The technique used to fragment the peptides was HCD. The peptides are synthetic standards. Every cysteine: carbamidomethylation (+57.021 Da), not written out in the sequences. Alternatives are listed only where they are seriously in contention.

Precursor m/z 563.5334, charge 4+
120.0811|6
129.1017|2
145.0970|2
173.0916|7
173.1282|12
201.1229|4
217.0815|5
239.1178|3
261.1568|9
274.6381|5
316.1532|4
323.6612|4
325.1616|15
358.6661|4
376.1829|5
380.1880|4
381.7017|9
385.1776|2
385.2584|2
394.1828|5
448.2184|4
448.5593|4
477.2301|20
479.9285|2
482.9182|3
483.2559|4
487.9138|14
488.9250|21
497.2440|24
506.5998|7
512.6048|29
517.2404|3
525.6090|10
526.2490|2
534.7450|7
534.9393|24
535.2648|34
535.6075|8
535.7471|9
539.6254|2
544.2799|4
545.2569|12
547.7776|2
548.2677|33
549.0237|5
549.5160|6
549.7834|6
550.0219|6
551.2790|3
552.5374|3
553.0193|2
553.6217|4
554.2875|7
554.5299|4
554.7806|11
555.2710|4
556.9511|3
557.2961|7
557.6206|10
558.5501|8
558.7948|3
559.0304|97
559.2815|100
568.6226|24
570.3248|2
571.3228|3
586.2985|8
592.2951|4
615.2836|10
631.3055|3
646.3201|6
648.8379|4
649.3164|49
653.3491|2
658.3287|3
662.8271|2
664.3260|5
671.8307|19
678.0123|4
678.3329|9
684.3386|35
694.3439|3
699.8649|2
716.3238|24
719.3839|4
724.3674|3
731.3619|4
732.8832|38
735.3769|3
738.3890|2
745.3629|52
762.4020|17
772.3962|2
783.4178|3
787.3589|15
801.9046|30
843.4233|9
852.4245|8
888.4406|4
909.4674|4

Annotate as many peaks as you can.
261.16 (y3 +GGK), 376.18 (y4 +D), 477.23 (y5 +T), 239.12 (y5++), 548.27 (y6 +A), 274.64 (y6++), 649.32 (y7 +T), 325.16 (y7++), 762.40 (y8 +L), 381.70 (y8++), 909.47 (y9 +F), 648.84 (y12++ +HHL), 732.88 (y14++ +PA), 488.93 (y14+++), 512.60 (y15+++ +A), 684.34 (y19+++), 201.12 (b2 +SL), 316.15 (b3 +D), 716.32 (b6 +RED), 358.67 (b6++), 787.36 (b7 +A), 394.18 (b7++), 615.28 (b11++), 671.83 (b12++ +L), 448.22 (b12+++), 745.36 (b13++ +F), 497.24 (b13+++), 801.90 (b14++ +L), 534.94 (b14+++), 852.42 (b15++ +T), 568.62 (b15+++), 592.30 (b16+++ +A), 664.33 (b18+++ +TD), 129.10 (y1-H2O), 631.31 (y7-H2O), 724.37 (y14-NH3++), 385.18 (b7-H2O++), 662.83 (b12-H2O++), 843.42 (b15-H2O++), 173.13 (a2), 559.03 (prec-H2O++++), 559.28 (prec-NH3++++), 145.10 (TA-CO internal), 173.09 (TA internal), 217.08 (TD internal), 120.08 (F immonium)

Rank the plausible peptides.
SLDREDAPAHHLFLTATDGGK, probability 99%

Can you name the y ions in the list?
y3, y4, y5, y6, y7, y8, y9, y12, y14, y15 and y19.

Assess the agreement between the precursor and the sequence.
Calculated m/z 563.5330 implies an error of +0.7 ppm.

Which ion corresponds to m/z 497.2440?
For m/z 497.2440, the assignment is b13+++: the first 13 residues (SLDREDAPAHHLF), charge 3+.

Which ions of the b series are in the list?
b2, b3, b6, b7, b11, b12, b13, b14, b15, b16 and b18.